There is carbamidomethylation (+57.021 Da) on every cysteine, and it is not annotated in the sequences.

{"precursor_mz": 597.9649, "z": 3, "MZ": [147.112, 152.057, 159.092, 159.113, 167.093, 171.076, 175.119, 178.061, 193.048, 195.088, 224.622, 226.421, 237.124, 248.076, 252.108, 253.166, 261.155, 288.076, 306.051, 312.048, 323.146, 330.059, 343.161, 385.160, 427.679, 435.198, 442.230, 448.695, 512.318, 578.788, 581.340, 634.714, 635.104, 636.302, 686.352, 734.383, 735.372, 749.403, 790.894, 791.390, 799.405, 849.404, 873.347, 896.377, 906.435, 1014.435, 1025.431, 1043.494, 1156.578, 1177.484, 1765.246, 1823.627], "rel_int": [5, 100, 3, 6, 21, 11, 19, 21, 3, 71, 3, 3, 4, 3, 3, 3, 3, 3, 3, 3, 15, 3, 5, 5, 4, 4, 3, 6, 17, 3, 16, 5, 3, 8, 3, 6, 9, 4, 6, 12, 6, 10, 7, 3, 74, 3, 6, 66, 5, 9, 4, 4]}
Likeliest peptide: GHQVDVLHGDMTVVER - confident
Molecular formula: C75H122N24O25S
Theoretical neutral mass: 1790.8734 Da
Mass error: -0.3 ppm
Matched intensity: 53%
Bonds covered: 8 of 15
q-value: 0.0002
Observed mass: 1790.873 Da
Order not fixed by the main ion series: G1-H2, V4-V6, M11-E15
Fragment ions:
906.435	y8
195.088	b2
1043.494	y9
167.093	a2
175.119	y1
323.146	b3
849.404	y7
735.372	y13^2
636.302	b6
799.405	y14^2
790.894	y14-17^2
734.383	y6
1156.578	y10
343.161	int. QVD
749.403	b7
442.230	int. QVDV
578.788	y10^2

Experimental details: Sample: Caenorhabditis elegans. Whole-worm lysate pulldown with biotinylated modified RNA baits; TCEP reduction, iodoacetamide alkylation, Lys-C/trypsin digestion, C18 desalting; nano RP-LC (50 cm EASY-Spray C18, 4 h gradient) on Q Exactive, DDA top-15 HCD; MaxQuant, iBAQ. Sample conditions: material: whole worm lysate, RNA bait pulldown; time: gravid adult; medium: NGM plates with E. coli HB101. The sample was digested using trypsin. Spectra were acquired on Q Exactive. Fragment m/z values are singly charged equivalents where a charge could be assigned, and as recorded otherwise.